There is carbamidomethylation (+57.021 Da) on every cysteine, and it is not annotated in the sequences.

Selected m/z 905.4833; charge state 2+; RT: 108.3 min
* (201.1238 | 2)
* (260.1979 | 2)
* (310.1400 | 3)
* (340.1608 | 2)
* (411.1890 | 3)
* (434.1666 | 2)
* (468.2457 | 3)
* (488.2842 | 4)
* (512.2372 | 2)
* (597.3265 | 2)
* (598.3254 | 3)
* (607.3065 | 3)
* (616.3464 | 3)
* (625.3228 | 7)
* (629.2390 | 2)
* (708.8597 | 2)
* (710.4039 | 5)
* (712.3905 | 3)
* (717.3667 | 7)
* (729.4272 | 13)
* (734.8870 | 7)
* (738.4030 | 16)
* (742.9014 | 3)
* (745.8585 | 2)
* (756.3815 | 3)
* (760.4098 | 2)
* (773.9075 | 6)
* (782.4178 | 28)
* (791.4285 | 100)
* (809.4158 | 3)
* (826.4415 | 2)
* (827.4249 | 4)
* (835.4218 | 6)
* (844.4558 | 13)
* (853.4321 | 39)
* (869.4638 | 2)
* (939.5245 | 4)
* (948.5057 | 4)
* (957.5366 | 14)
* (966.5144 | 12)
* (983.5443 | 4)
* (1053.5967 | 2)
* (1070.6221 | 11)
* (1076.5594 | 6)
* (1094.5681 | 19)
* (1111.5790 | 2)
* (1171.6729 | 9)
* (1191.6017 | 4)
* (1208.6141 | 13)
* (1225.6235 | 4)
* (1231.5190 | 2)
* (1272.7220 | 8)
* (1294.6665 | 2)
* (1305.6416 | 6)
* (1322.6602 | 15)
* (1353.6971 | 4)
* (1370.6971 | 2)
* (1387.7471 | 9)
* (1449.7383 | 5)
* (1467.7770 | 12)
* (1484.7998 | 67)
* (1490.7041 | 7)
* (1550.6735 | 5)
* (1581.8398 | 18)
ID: DLPPDTTLLDLQNNKI, probability 0.99
Formula: C79H132N20O28 | Calculated monoisotopic mass: 1808.9520 Da | Precursor mass error: +0.0 ppm | Intensity explained: 70% | Bonds covered: 12 of 15 | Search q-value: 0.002 | Protein's organism: Homo sapiens | Peptide ends: one end was not made by the enzyme | Order taken from the database: D1-L2, K15-I16
Assigned peaks: a2 (201.1238), y2 (260.1979), int PPD (310.1400), int PPDT (411.1890), y4 (488.2842), int PPDTT (512.2372), y5 (616.3464), int PPDTTL (625.3228), y6 (729.4272), y13^2+ (742.9014), y14-H2O^2+ (782.4178), y14^2+ (791.4285), y7-H2O (826.4415), y7-NH3 (827.4249), b8-H2O (835.4218), y7 (844.4558), b8 (853.4321), y8-H2O (939.5245), b9-H2O (948.5057), y8 (957.5366), b9 (966.5144), y9-NH3 (1053.5967), y9 (1070.6221), y10 (1171.6729), y11 (1272.7220), y12 (1387.7471), y13-NH3 (1467.7770), y13 (1484.7998), y14 (1581.8398)

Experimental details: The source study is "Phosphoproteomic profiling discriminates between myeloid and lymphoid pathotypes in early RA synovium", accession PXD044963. Sampled organism(s): Homo sapiens. Conditions of this sample: material: synovial tissue biopsy; clinical group: rheumatoid arthritis, myeloid pathotype; treatment: none (treatment-naive); extract: total proteome. Peptides were generated by digestion with trypsin. MS/MS acquired on Q Exactive.